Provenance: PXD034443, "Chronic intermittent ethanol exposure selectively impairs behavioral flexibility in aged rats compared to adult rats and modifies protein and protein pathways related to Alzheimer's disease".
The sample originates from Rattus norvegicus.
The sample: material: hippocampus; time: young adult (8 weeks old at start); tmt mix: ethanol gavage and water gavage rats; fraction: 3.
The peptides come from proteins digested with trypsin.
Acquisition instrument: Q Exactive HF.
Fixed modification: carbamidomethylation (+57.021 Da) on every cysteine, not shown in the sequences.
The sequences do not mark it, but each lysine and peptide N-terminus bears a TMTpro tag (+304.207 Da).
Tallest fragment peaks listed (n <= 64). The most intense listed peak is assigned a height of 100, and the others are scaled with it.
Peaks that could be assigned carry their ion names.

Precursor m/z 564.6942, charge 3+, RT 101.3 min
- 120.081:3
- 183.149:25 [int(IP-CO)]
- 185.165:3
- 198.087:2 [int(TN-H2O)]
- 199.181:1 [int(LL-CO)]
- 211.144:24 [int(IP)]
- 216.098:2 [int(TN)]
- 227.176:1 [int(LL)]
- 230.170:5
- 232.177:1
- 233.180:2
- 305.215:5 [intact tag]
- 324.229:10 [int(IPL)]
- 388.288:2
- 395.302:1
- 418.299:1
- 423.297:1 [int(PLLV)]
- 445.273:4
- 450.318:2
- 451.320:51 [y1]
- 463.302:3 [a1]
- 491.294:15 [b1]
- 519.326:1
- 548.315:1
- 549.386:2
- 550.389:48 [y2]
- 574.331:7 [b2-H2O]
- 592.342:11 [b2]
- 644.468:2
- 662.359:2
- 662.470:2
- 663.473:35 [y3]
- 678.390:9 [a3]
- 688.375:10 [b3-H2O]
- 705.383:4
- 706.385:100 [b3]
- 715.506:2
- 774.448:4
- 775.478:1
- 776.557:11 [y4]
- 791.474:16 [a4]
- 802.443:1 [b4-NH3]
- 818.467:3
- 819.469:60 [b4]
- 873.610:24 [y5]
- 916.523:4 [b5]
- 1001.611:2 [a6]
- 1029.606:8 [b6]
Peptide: WTNIPLLVK (99%)
PTMs: only the fixed ones | Share of listed intensity explained: 91% | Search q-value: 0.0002 | Protein: Importin 9 (Ipo9, D4A857) | Protein positions: 908-916 | Protein's organism: Rattus norvegicus | Observed mass: 1691.061 Da